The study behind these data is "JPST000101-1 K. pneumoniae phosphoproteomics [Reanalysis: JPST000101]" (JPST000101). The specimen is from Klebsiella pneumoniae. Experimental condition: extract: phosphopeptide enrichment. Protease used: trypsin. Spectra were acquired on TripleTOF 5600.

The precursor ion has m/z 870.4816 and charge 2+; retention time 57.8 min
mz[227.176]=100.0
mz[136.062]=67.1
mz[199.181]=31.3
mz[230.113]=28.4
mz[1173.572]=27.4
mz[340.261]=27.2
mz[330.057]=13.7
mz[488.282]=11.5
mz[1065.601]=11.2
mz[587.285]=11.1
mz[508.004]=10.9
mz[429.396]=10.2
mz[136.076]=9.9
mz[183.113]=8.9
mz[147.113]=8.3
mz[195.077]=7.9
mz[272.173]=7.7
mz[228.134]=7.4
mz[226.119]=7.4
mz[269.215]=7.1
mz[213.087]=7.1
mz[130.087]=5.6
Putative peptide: LLLINPTDSDAVGNAVK (90%)
Formula: C76H130N20O26
Matched intensity: 54%
Cleavages seen: 5 of 16
Measured neutral mass: 1738.949 Da
Stretches of unproven order: I4-N5, P6-V12, G13-V16
Identified fragments:
227.176,b2
199.181,a2
1173.572,y12
340.261,b3
488.282,y5
587.285,y12(2+)
147.113,y1
228.134,int. IN
130.087,y1-NH3